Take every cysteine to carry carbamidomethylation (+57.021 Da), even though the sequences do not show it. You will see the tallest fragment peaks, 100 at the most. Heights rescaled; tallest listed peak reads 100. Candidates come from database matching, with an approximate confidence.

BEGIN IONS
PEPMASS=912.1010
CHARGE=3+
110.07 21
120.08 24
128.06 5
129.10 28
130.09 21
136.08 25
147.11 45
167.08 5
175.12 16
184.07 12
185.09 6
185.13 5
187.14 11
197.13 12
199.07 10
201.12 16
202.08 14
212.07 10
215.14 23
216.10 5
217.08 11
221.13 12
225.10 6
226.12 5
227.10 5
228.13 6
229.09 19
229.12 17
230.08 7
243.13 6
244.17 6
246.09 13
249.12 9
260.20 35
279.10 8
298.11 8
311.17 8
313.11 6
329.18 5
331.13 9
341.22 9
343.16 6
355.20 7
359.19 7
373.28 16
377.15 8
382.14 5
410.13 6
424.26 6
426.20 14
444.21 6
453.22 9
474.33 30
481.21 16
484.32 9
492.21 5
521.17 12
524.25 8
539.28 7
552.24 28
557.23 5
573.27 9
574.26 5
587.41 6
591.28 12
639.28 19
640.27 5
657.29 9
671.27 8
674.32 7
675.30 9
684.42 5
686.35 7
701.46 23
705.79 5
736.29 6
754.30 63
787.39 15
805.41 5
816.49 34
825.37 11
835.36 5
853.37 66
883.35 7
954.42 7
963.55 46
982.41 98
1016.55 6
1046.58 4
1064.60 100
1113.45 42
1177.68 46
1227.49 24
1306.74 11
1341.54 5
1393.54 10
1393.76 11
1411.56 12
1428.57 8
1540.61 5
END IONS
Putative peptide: VEDHASDVEMNNSEITFDNLTILK (confidence 99%)
Mods: none | Theoretical neutral mass: 2733.2803 Da | Bond coverage: 21 of 23 | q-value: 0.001 | Protein's organism: Spodoptera frugiperda | Precursor neutral mass: 2733.281 Da | Stretches of unproven order: V1-E2, D3-H4
Peak labels: 110.07 [imm. H] | 120.08 [imm. F] | 129.10 [y1-H2O] | 130.09 [y1-NH3] | 147.11 [y1] | 184.07 [int NS-H2O] | 187.14 [y3^2] | 197.13 [int IT-H2O] | 199.07 [int SE-H2O] | 201.12 [a2] | 202.08 [int NS] | 215.14 [int IT] | 217.08 [int SE] | 221.13 [int TF-CO] | 228.13 [int NL] | 229.09 [int NN] | 229.12 [b2] | 230.08 [int DN] | 243.13 [int EI] | 246.09 [int MN] | 249.12 [int TF] | 260.20 [y2] | 311.17 [int NLT-H2O] | 313.11 [int NSE-H2O] | 329.18 [int NLT] | 331.13 [int NSE] | 343.16 [int DNL] | 373.28 [y3] | 377.15 [int FDN] | 382.14 [int EDH] | 444.21 [int NSEI] | 474.33 [y4] | 481.21 [b4] | 524.25 [a5] | 552.24 [b5] | 557.23 [b10^2] | 587.41 [y5] | 639.28 [b6] | 671.27 [b12^2] | 684.42 [y6-NH3] | 701.46 [y6] | 705.79 [b13-H2O^2] | 736.29 [b7-H2O] | 754.30 [b7] | 816.49 [y7] | 825.37 [a8] | 835.36 [b8-H2O] | 853.37 [b8] | 954.42 [a9] | 963.55 [y8] | 982.41 [b9] | 1064.60 [y9] | 1113.45 [b10] | 1177.68 [y10] | 1227.49 [b11] | 1306.74 [y11] | 1341.54 [b12] | 1393.76 [y12] | 1411.56 [b13-NH3] | 1428.57 [b13]

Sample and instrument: Species listed for the study: Spodoptera frugiperda and Trichoplusia ni. Sample details: strain: Sf21; material: cells; extract: tryptic peptides, high pH reversed-phase prefractionated; method: MaxQuant Andromeda peak list, HCD FTMS. For digestion, trypsin was used. Note that fragments of known charge are reported as if singly charged.